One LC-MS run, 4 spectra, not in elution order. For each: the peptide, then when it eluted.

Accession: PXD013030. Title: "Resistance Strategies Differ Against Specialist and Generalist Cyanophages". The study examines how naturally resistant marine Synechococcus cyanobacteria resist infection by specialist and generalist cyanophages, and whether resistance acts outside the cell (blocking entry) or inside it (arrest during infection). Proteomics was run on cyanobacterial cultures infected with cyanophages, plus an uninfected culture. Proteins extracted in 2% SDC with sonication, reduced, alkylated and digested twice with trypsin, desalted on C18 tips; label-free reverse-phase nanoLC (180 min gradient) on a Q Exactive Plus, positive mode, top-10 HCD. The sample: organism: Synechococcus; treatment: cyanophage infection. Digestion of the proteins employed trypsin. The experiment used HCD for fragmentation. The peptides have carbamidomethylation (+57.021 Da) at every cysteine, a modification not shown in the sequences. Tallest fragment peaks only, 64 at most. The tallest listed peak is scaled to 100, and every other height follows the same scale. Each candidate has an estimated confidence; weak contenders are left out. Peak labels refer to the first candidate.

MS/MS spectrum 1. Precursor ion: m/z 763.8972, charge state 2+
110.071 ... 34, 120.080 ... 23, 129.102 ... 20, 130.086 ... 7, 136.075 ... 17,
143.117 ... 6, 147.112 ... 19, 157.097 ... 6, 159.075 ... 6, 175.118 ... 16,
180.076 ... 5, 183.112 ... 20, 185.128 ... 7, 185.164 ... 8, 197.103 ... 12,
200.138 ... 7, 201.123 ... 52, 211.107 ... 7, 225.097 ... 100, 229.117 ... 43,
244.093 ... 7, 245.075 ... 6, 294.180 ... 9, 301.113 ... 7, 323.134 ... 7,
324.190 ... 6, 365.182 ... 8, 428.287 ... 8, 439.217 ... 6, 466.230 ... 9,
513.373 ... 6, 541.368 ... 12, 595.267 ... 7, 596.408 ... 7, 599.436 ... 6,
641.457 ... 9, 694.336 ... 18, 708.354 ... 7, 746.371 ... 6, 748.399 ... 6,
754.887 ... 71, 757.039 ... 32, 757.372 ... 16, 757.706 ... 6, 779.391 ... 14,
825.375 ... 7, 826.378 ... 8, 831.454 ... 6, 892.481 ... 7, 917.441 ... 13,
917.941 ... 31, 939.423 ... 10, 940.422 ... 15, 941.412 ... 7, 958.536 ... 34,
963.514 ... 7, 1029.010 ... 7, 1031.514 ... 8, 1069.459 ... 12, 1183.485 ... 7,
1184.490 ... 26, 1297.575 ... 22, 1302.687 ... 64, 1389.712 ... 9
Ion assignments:
- immonium H, 110.071
- y1-H2O, 129.102
- y1-NH3, 130.086
- y1, 147.112
- a2, 197.103
- b2, 225.097
- y2, 365.182
- y3, 466.230
- y4, 595.267
- y5, 708.354
- b7, 748.399
- prec-H2O++, 754.887
- y6, 779.391
- y7, 892.481
- y8, 963.514
- y11, 1302.687
- y12, 1389.712
Likeliest peptide: HSPELAIALETW(+31.99)K
Probability correct: 90%
RT: 176.3 min

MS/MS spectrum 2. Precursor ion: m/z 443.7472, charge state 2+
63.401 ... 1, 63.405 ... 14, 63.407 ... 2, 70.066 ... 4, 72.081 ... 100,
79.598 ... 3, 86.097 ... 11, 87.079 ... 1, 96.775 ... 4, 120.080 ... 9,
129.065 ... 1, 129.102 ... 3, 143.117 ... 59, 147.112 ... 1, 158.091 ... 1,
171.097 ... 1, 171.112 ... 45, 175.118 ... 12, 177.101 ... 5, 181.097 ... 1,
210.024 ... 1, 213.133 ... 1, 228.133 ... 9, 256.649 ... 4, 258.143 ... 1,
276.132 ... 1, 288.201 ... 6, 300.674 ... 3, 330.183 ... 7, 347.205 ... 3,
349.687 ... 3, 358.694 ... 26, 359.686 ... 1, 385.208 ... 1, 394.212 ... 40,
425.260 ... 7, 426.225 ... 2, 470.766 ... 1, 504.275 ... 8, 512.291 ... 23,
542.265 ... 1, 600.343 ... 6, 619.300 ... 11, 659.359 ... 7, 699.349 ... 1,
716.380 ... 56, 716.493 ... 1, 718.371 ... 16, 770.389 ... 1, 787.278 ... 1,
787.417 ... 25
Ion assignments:
- immonium V, 72.081
- immonium L/I, 86.097
- immonium F, 120.080
- int. AG, 129.065
- a2, 143.117
- y1-NH3, 158.091
- b2, 171.112
- y1, 175.118
- b3, 228.133
- y4++, 256.649
- int. AGF, 276.132
- y2, 288.201
- y5++, 330.183
- y6-H2O++, 349.687
- y6++, 358.694
- y7-H2O++, 385.208
- y7++, 394.212
- y3, 425.260
- y4, 512.291
- y5, 659.359
- y6-NH3, 699.349
- y6, 716.380
- y7-NH3, 770.389
- y7, 787.417
Likeliest peptide: VAGFSHLR
Probability correct: 99%
RT: 84.8 min

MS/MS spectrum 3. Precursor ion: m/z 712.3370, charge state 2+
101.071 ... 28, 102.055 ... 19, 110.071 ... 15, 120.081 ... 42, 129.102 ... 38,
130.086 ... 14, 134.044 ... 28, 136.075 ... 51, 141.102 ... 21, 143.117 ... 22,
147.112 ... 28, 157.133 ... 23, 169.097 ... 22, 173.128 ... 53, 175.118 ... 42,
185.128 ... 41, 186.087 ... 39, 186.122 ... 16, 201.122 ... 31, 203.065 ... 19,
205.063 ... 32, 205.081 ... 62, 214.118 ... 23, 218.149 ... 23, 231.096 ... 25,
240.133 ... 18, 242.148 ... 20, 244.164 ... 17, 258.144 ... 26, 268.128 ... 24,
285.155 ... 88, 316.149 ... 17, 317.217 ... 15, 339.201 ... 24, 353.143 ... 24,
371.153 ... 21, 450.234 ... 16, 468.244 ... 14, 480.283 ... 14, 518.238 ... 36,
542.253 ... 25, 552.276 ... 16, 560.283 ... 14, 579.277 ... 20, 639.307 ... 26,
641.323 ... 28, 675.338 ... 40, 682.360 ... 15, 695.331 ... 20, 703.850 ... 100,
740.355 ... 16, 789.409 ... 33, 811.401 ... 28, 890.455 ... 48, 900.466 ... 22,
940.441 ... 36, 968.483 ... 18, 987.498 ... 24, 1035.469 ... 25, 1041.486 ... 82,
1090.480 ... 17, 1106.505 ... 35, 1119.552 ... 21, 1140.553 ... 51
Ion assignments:
- immonium Q, 101.071
- immonium E, 102.055
- y1, 134.044
- immonium Y, 136.075
- a2, 186.122
- y2, 205.081
- b2, 214.118
- int. GAL, 242.148
- b3-NH3, 268.128
- b3, 285.155
- b5, 542.253
- b6, 641.323
- b10, 1035.469
- b11, 1106.505
Likeliest peptide: VNAEQVSSYGALAD
Probability correct: 99%
RT: 144.0 min

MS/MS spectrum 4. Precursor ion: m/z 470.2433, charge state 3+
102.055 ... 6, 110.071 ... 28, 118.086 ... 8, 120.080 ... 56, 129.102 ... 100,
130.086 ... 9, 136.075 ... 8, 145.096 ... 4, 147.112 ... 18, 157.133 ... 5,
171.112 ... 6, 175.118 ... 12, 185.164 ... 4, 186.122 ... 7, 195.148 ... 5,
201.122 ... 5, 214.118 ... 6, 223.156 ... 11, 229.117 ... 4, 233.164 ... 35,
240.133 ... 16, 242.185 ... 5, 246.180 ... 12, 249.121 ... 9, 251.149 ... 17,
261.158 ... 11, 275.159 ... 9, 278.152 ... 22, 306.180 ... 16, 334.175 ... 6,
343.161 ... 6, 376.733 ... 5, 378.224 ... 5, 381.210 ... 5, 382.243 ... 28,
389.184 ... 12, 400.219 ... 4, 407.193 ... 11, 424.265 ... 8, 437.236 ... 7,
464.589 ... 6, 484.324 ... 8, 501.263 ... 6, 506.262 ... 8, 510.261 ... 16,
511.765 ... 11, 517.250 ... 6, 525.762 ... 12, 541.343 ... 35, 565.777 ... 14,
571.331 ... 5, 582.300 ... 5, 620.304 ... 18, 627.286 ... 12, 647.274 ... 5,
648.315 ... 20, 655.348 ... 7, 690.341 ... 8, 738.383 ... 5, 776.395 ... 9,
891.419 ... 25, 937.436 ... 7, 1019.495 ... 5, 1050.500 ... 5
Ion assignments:
- immonium E, 102.055
- immonium F, 120.080
- y1-H2O, 129.102
- y1-NH3, 130.086
- y1, 147.112
- a2, 233.164
- b2, 261.158
- y2, 278.152
- int. NVE, 343.161
- y3-H2O, 389.184
- int. KN(+0.98)GV, 400.219
- y3, 407.193
- b4-NH3, 501.263
- y4, 506.262
- y9++, 510.261
- y10-H2O++, 565.777
- y5, 620.304
- y11++, 648.315
- b6, 690.341
- y7, 776.395
- y8, 891.419
Likeliest peptide: LFEKN(+0.98)GVNVEMK
Probability correct: 99%
RT: 121.8 min